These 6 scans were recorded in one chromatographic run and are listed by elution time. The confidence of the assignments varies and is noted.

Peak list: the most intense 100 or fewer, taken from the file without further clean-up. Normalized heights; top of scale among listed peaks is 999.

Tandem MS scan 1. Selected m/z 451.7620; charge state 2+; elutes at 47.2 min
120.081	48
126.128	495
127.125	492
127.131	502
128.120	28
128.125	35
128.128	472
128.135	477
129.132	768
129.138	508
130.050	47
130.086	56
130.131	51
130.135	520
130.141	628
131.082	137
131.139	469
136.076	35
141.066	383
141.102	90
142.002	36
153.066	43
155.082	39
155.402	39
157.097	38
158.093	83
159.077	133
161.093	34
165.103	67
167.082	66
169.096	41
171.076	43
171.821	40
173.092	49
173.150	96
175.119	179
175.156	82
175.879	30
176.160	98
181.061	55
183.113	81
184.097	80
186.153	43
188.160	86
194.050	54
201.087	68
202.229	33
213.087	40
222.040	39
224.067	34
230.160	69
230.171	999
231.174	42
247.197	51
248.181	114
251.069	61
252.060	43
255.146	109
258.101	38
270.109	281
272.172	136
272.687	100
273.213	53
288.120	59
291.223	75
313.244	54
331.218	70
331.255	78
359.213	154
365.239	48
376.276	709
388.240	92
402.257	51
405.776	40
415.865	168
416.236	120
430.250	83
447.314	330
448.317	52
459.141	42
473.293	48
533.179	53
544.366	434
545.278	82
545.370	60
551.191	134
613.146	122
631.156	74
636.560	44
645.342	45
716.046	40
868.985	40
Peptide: (ac)-SSAAPAK(tmt)
Confidence: 0.40
Not ruled out: something else - 0.60
Precursor neutral mass: 901.509 Da
Identified fragments: 230.171 -> intact tag; 129.132 -> reporter; 376.276 -> y1; 130.141 -> reporter; 130.135 -> reporter; 129.138 -> reporter; 127.131 -> reporter; 126.128 -> reporter; 127.125 -> reporter; 128.135 -> reporter; 128.128 -> reporter; 131.139 -> reporter; 544.366 -> y3; 447.314 -> y2; 270.109 -> b3-H2O; 545.370 -> y3 13C; 288.120 -> b3; 448.317 -> y2 13C; 130.131 -> reporter; 231.174 -> intact tag 13C; 128.125 -> reporter

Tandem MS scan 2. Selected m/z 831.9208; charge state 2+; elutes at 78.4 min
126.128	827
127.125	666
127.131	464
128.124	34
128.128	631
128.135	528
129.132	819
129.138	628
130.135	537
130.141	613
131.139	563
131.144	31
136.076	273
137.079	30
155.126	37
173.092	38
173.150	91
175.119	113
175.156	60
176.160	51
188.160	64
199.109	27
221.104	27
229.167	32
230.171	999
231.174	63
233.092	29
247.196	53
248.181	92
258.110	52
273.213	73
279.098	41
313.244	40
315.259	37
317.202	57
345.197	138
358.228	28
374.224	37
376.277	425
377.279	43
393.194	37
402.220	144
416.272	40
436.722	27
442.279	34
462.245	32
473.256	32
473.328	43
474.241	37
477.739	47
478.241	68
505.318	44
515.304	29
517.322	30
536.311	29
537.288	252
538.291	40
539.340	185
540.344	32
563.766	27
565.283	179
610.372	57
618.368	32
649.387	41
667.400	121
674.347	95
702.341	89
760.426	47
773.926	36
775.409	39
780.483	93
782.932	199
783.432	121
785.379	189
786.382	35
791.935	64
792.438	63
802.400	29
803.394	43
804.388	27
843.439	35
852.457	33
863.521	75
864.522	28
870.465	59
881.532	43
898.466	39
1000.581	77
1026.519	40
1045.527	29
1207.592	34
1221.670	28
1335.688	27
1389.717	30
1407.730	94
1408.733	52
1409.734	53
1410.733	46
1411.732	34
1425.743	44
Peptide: (tmt)-DGYHT(ph)LQYK(tmt)
Confidence: 0.99
Elemental formula: C67[13C]8H114N15[15N]2O23P
Error: +3.0 ppm
Share of listed intensity explained: 80%
Protein: Disks large-associated protein 1 (Dlgap1, Q9D415)
Residues: 116-124
Precursor neutral mass: 1661.827 Da
Identified fragments: 230.171 -> intact tag; 126.128 -> reporter; 129.132 -> reporter; 127.125 -> reporter; 128.128 -> reporter; 129.138 -> reporter; 130.141 -> reporter; 131.139 -> reporter; 130.135 -> reporter; 128.135 -> reporter; 127.131 -> reporter; 376.277 -> y1; 136.076 -> immonium Y; 537.288 -> a3; 782.932 -> precursor-H3PO4 2+; 785.379 -> b5-H3PO4; 539.340 -> y2; 565.283 -> b3; 402.220 -> b2; 345.197 -> b1; 783.432 -> precursor-H3PO4 2+ 13C; 667.400 -> y3; 674.347 -> a4; 780.483 -> y4; 702.341 -> b4; 1000.581 -> y6-H3PO4; 863.521 -> y5-H3PO4; 231.174 -> intact tag 13C; 317.202 -> a1; 377.279 -> y1 13C; 649.387 -> y3-H2O; 1026.519 -> b7-H3PO4; 538.291 -> a3 13C; 898.466 -> b6-H3PO4; 393.194 -> b5-H3PO4 2+; 374.224 -> a2; 786.382 -> b5-H3PO4 13C; 128.124 -> reporter; 540.344 -> y2 13C; 131.144 -> reporter; 137.079 -> immonium Y 13C; 864.522 -> y5-H3PO4 13C

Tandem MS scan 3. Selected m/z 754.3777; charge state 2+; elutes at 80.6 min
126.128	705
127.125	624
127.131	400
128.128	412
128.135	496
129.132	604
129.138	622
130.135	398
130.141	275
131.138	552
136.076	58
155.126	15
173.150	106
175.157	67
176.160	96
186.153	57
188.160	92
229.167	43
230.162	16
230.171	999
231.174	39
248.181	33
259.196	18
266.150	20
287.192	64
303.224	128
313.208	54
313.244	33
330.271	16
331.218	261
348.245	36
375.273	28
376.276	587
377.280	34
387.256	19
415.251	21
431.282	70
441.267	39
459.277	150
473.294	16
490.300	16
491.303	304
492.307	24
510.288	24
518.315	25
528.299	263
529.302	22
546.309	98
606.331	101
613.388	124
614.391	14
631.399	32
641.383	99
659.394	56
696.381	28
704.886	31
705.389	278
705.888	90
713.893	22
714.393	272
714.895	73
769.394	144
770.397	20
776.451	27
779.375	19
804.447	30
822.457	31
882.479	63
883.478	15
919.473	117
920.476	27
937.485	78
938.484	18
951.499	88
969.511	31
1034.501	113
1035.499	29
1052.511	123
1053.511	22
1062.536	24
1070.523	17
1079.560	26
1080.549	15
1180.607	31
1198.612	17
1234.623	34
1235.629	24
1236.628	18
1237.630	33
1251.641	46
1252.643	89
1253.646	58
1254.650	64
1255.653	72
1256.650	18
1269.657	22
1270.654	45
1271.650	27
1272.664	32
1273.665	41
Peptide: (tmt)-TQS(ph)IYDDK(tmt)
Confidence: 0.99
Elemental formula: C57[13C]8H105N12[15N]2O24P
Error: +2.4 ppm
Share of listed intensity explained: 77%
Precursor neutral mass: 1506.741 Da
Identified fragments: 230.171 -> intact tag; 126.128 -> reporter; 127.125 -> reporter; 129.138 -> reporter; 129.132 -> reporter; 376.276 -> y1; 131.138 -> reporter; 128.135 -> reporter; 128.128 -> reporter; 127.131 -> reporter; 130.135 -> reporter; 491.303 -> y2; 705.389 -> precursor-H3PO4 2+; 130.141 -> reporter; 528.299 -> b3-H3PO4; 331.218 -> b1; 459.277 -> b2; 769.394 -> y4; 303.224 -> a1; 919.473 -> b6-H3PO4; 1034.501 -> b7-H3PO4; 606.331 -> y3; 641.383 -> b4-H3PO4; 705.888 -> precursor-H3PO4 2+ 13C; 951.499 -> y6-H3PO4; 431.282 -> a2; 882.479 -> y5; 136.076 -> immonium Y; 441.267 -> b2-H2O; 231.174 -> intact tag 13C; 377.280 -> y1 13C; 804.447 -> b5-H3PO4; 1035.499 -> b7-H3PO4 13C; 920.476 -> b6-H3PO4 13C; 1079.560 -> y7-H3PO4; 492.307 -> y2 13C; 529.302 -> b3-H3PO4 13C; 770.397 -> y4 13C; 473.294 -> y2-H2O; 883.478 -> y5 13C

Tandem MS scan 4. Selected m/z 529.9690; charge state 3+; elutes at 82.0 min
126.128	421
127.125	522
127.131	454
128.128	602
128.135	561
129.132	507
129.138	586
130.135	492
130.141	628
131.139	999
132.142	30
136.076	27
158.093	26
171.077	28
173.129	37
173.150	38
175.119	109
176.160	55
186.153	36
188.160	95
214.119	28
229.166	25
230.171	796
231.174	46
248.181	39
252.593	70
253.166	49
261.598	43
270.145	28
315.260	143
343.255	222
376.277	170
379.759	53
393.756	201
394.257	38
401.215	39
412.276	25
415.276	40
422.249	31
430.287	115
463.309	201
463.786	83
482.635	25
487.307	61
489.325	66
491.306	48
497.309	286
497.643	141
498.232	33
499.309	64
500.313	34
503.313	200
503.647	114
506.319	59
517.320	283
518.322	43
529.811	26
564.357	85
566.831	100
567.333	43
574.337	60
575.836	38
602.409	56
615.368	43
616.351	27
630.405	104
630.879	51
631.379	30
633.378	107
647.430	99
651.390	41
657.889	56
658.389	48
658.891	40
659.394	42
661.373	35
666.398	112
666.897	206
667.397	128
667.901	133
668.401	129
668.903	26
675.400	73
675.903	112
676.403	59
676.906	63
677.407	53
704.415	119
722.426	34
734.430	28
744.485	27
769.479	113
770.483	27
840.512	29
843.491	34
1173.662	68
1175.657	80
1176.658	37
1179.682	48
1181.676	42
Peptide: (tmt)-LSSLRAS(ph)TSK(tmt)
Confidence: 0.95
Elemental formula: C59[13C]8H121N16[15N]2O23P
Error: +3.3 ppm
Share of listed intensity explained: 73%
Protein: Small ribosomal subunit protein eS6 (Rps6, P62754)
Residues: 234-243
Precursor neutral mass: 1586.885 Da
Identified fragments: 131.139 -> reporter; 230.171 -> intact tag; 130.141 -> reporter; 128.128 -> reporter; 129.138 -> reporter; 128.135 -> reporter; 127.125 -> reporter; 129.132 -> reporter; 130.135 -> reporter; 127.131 -> reporter; 126.128 -> reporter; 497.309 -> precursor-H3PO4 3+; 517.320 -> b3; 343.255 -> b1; 393.756 -> b5 2+; 463.309 -> y2; 376.277 -> y1; 315.260 -> a1; 497.643 -> precursor-H3PO4 3+ 13C; 704.415 -> y5-H3PO4; 430.287 -> b2; 769.479 -> b5-NH3; 633.378 -> y4-H3PO4; 630.405 -> b4; 564.357 -> y3; 463.786 -> b7-H3PO4 2+; 489.325 -> a3; 499.309 -> b3-H2O; 487.307 -> y7-H3PO4 2+; 574.337 -> y9-H3PO4 2+; 602.409 -> a4; 231.174 -> intact tag 13C; 518.322 -> b3 13C; 394.257 -> b5 2+ 13C; 500.313 -> b3-H2O 13C; 132.142 -> reporter 13C; 840.512 -> b6-NH3; 770.483 -> b5-NH3 13C; 412.276 -> b2-H2O

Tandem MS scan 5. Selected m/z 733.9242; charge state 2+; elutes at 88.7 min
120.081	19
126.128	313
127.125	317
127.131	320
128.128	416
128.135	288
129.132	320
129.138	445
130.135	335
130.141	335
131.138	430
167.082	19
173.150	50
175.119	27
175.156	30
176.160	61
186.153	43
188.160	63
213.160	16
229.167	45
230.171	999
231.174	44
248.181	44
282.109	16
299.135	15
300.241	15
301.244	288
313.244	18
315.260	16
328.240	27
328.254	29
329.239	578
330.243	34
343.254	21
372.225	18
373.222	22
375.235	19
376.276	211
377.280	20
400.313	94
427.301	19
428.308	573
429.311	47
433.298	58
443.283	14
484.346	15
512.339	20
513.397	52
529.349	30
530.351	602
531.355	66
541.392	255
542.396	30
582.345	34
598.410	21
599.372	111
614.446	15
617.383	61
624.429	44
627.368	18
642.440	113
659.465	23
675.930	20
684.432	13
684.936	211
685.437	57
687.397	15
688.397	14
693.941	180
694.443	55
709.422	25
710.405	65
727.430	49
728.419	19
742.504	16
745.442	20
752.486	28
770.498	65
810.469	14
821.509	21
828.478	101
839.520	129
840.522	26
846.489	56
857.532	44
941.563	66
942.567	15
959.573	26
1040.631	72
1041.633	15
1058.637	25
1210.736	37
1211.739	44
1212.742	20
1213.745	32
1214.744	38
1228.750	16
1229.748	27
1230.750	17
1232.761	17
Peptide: (tmt)-VVITQS(ph)PGK(tmt)
Confidence: 0.95
Elemental formula: C57[13C]8H114N13[15N]2O20P
Error: +1.9 ppm
Share of listed intensity explained: 83%
Precursor neutral mass: 1465.834 Da
Identified fragments: 230.171 -> intact tag; 530.351 -> y3; 329.239 -> b1; 428.308 -> b2; 129.138 -> reporter; 131.138 -> reporter; 128.128 -> reporter; 130.135 -> reporter; 130.141 -> reporter; 127.131 -> reporter; 129.132 -> reporter; 127.125 -> reporter; 126.128 -> reporter; 301.244 -> a1; 128.135 -> reporter; 541.392 -> b3; 684.936 -> precursor-H3PO4 2+; 376.276 -> y1; 839.520 -> b6-H3PO4; 642.440 -> b4; 599.372 -> y4-H3PO4; 828.478 -> y6-H3PO4; 400.313 -> a2; 1040.631 -> y8-H3PO4; 531.355 -> y3 13C; 941.563 -> y7-H3PO4; 770.498 -> b5; 433.298 -> y2; 685.437 -> precursor-H3PO4 2+ 13C; 513.397 -> a3; 727.430 -> y5-H3PO4; 429.311 -> b2 13C; 231.174 -> intact tag 13C; 624.429 -> b4-H2O; 330.243 -> b1 13C; 542.396 -> b3 13C; 752.486 -> b5-H2O; 840.522 -> b6-H3PO4 13C; 377.280 -> y1 13C; 512.339 -> y3-H2O; 742.504 -> a5; 213.160 -> int. VI; 942.567 -> y7-H3PO4 13C; 1041.633 -> y8-H3PO4 13C; 614.446 -> a4

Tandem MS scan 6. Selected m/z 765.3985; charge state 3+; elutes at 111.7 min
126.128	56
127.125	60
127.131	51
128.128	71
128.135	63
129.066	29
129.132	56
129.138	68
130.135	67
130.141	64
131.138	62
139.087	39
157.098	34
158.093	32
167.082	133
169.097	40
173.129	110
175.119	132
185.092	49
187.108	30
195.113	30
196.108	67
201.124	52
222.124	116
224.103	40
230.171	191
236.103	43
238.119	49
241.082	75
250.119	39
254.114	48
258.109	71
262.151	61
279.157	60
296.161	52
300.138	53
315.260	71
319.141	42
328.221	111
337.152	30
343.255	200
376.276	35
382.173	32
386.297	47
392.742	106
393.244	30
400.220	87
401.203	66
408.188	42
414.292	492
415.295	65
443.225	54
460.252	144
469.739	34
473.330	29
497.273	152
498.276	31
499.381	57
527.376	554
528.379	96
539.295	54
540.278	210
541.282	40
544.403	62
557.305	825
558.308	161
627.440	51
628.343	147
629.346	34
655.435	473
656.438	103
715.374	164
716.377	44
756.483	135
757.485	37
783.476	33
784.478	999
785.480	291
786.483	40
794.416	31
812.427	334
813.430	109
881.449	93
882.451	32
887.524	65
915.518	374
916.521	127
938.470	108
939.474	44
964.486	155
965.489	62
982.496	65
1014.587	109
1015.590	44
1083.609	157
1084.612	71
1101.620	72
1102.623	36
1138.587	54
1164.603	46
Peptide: (tmt)-LAIQEMVSLTS(ph)PSAPPTSR
Confidence: 0.95
Elemental formula: C93[13C]4H166N24[15N]O34PS
Error: +6.3 ppm
Share of listed intensity explained: 82%
Precursor neutral mass: 2293.174 Da
Identified fragments: 784.478 -> b5; 557.305 -> y5; 527.376 -> b3; 414.292 -> b2; 655.435 -> b4; 915.518 -> b6; 812.427 -> y8; 785.480 -> b5 13C; 540.278 -> y5-NH3; 343.255 -> b1; 230.171 -> intact tag; 715.374 -> y7; 558.308 -> y5 13C; 1083.609 -> b8-H2O; 628.343 -> y6; 460.252 -> y4; 756.483 -> a5; 167.082 -> int. PS-H2O; 175.119 -> y1; 916.521 -> b6 13C; 173.129 -> int. SL-CO; 1014.587 -> b7; 813.430 -> y8 13C; 656.438 -> b4 13C; 528.379 -> b3 13C; 881.449 -> y9-H3PO4; 1101.620 -> b8; 128.128 -> reporter; 258.109 -> int. QE; 1084.612 -> b8-H2O 13C; 315.260 -> a1; 129.138 -> reporter; 130.135 -> reporter; 982.496 -> y10-H3PO4; 887.524 -> a6; 415.295 -> b2 13C; 130.141 -> reporter; 128.135 -> reporter; 131.138 -> reporter; 262.151 -> y2; 279.157 -> y5 2+; 127.125 -> reporter; 499.381 -> a3; 126.128 -> reporter; 129.132 -> reporter; 443.225 -> y4-NH3; 539.295 -> y5-H2O; 296.161 -> int. PPT; 201.124 -> int. SL; 627.440 -> a4; 127.131 -> reporter; 185.092 -> int. PS; 386.297 -> a2; 716.377 -> y7 13C; 1015.590 -> b7 13C; 169.097 -> int. AP; 786.483 -> b5 13C2; 541.282 -> y5-NH3 13C; 757.485 -> a5 13C; 1102.623 -> b8 13C; 157.098 -> int. PS-CO; 629.346 -> y6 13C; 158.093 -> y1-NH3; 882.451 -> y9-H3PO4 13C; 794.416 -> y8-H2O; 187.108 -> int. VS; 195.113 -> int. PP

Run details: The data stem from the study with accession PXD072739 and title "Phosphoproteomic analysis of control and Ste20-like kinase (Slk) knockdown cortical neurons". The origin of the sample is Mus musculus. Sample details: material: cultured cortical neurons; time: 14-15 days in vitro; medium: Basal Medium Eagle with B-27, FBS, glucose, L-glutamine; extract: phosphopeptide enrichment; mixed conditions: control vector (channels 126-128C) and Slk knockdown shRNA (channels 129N-131). The digest was prepared with trypsin. Setup: Q Exactive, HCD.